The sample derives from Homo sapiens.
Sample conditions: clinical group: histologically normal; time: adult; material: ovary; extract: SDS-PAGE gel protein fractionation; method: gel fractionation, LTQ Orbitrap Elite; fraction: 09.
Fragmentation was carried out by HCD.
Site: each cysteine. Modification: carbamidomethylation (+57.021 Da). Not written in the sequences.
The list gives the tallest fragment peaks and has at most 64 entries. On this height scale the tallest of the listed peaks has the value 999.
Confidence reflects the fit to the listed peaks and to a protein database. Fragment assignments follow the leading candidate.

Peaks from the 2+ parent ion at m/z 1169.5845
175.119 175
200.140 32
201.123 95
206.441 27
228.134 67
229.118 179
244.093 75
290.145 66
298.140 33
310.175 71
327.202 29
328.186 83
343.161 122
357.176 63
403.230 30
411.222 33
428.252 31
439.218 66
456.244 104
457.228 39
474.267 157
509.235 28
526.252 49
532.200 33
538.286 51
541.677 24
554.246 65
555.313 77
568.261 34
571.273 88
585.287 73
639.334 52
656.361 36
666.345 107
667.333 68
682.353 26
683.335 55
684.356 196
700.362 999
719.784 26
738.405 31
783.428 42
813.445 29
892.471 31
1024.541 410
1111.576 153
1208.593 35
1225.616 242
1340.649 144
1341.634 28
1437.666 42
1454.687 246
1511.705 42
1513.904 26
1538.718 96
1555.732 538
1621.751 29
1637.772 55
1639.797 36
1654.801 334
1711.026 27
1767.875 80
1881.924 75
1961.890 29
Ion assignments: y1 +R at 175.119, y2 +D at 290.145, y3 +I at 403.230, y4 +A at 474.267, y6 +PE at 700.362, y7 +I at 813.445, y9 +PN at 1024.541, y10 +S at 1111.576, y11 +N at 1225.616, y12 +D at 1340.649, y13 +N at 1454.687, y14 +T at 1555.732, y15 +V at 1654.801, y16 +L at 1767.875, y17 +N at 1881.924, b2 +EV at 229.118, b3 +V at 328.186, b4 +E at 457.228, b5 +N at 571.273, b6 +L at 684.356, b7 +V at 783.428, y6-H2O at 682.353, y6-NH3 at 683.335, y11-NH3 at 1208.593, y13-NH3 at 1437.666, y14-NH3 at 1538.718, y15-NH3 at 1637.772, b3-H2O at 310.175, b4-H2O at 439.218, b5-NH3 at 554.246, b6-H2O at 666.345, b6-NH3 at 667.333, a2 at 201.123, a6 at 656.361, internal NL-CO at 200.140, internal NL at 228.134, internal EN at 244.093, internal PEA at 298.140, internal NLV at 327.202, internal VEN at 343.161, internal ENL at 357.176, internal IPEA at 411.222, internal NLVT at 428.252, internal VENL at 456.244, internal PEAID at 526.252
Possible sequences:
1. EVVENLVTNDNSPNIPEAIDR [almost certain]
PTMs: none
Matched intensity: 89%
Protein's organism: Homo sapiens